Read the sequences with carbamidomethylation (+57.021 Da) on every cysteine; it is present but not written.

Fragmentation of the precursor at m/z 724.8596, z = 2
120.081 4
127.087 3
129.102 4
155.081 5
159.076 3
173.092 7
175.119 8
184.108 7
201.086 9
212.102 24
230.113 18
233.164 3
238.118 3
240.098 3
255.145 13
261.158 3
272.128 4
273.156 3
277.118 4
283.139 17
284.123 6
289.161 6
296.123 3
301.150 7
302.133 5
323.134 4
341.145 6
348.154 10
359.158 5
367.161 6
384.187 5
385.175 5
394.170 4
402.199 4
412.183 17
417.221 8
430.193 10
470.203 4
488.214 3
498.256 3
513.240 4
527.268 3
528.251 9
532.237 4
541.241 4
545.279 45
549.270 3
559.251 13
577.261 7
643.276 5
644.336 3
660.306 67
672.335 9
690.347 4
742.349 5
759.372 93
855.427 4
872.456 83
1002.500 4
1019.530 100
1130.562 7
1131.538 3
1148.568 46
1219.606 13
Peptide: AGTAEFLVDQQNR [0.99]
Backbone bonds with an ion: 10 of 12; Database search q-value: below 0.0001; Observed mass: 1447.705 Da; Termini: one end was not made by the enzyme
Fragment assignments:
y8: 1019.530
y6: 759.372
y7: 872.456
y5: 660.306
y9: 1148.568
y4: 545.279
b3-H2O: 212.102
b3: 230.113
b5-H2O: 412.183
b4-H2O: 283.139
b6-H2O: 559.251
y10: 1219.606
int AEF: 348.154
b5: 430.193
b7-H2O: 672.335
int AE: 201.086
y4-NH3: 528.251
y1: 175.119
y3: 417.221
int TA: 173.092
b4: 301.150
y9-H2O: 1130.562
b6: 577.261
y2: 289.161
int TAE-H2O: 284.123
y5-NH3: 643.276
int TA-H2O: 155.081
y6-NH3: 742.349
int TAE: 302.133
int GTAE: 359.158
b7: 690.347
y8-NH3: 1002.500
F immonium: 120.081
y7-NH3: 855.427
int EF: 277.118
a5: 402.199
int GT: 159.076
int FL: 261.158
a4: 273.156
a6: 549.270
y9-NH3: 1131.538
y4-H2O: 527.268
int FL-CO: 233.164

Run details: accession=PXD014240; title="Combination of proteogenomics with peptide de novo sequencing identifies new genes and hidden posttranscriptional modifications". Biological source: Sordaria macrospora. Sample details: strain: R19027 (wild type); genotype: wild type; genome: PRJNA391581; material: mycelium; time: 7 days; medium: BMM liquid medium; method: trypsin digestion, pH 8. The proteins had been digested by trypsin.